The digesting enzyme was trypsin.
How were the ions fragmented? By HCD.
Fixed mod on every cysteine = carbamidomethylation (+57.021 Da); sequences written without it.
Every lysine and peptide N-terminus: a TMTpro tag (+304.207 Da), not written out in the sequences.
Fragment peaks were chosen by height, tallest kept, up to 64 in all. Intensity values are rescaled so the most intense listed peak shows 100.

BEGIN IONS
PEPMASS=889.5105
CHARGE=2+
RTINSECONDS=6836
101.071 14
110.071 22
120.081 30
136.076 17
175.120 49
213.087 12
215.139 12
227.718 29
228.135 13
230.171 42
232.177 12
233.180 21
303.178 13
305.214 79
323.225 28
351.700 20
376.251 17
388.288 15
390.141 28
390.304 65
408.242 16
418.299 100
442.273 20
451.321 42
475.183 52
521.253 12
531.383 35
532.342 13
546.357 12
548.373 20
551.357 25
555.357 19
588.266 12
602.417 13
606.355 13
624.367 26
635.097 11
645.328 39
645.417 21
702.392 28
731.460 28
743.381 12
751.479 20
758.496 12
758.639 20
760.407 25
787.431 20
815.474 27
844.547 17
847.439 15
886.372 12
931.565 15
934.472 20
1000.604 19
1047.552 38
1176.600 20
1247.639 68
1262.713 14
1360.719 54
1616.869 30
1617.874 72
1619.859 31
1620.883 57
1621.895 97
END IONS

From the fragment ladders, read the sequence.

The 2+ precursor at m/z 889.5105 corresponds to a neutral mass of 1777.006 Da.

y series, read from the C-terminus, beginning at water plus a proton (19.018):
y1 175.120: +156.102 = R
y2 303.178: +128.058 = Q
y? 760.407: +457.229 = a stretch that the mass alone does not identify
y? 847.439: +87.032 = S
y? 934.472: +87.033 = S
y? 1047.552: +113.080 = L/I
y? 1176.600: +129.048 = E
y? 1247.639: +71.039 = A
y? 1360.719: +113.080 = L/I
Gap between the last y ion and the whole peptide (MH+): 417.29 = L/I with the terminal +304.21

b ions, from the N-terminus, starting at a proton (1.007):
b1 418.299: +417.292 = L/I with the terminal +304.21
b2 531.383: +113.084 = L/I
b3 602.417: +71.034 = A
b4 731.460: +129.043 = E
b5 844.547: +113.087 = L/I
b6 931.565: +87.018 = S
b? 1262.713: +331.148 = a stretch that the mass alone does not identify

Between the cleavages of b 1262.713 and y 760.407, by the precursor mass: 244.10 = tentatively M(+15.99) + P, order unknown
Between the cleavages of b 1262.713 and y 303.178, by the precursor mass: 213.13 = tentatively G + R, or N + V, order unknown

Combined: LLAELSS(244.10 Da)(213.13 Da)QR. These steps give only the mass of each gap. Any L could be I.

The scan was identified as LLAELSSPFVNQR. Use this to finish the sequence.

244.10: PF, 244.121 by calculation
213.13: VN, 213.111 by calculation
Calculated mass 1777.006 Da; observed 1777.006 Da.

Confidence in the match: near certain, 99%
Peaks accounted for: 101.071 (Q immonium), 120.081 (F immonium), 175.120 (y1), 303.178 (y2), 305.214 (whole tag), 390.304 (a1), 418.299 (b1), 531.383 (b2), 602.417 (b3), 731.460 (b4), 743.381 (y6-NH3), 760.407 (y6), 844.547 (b5), 847.439 (y7), 931.565 (b6), 934.472 (y8), 1000.604 (b7-H2O), 1047.552 (y9), 1176.600 (y10), 1247.639 (y11), 1262.713 (b9), 1360.719 (y12)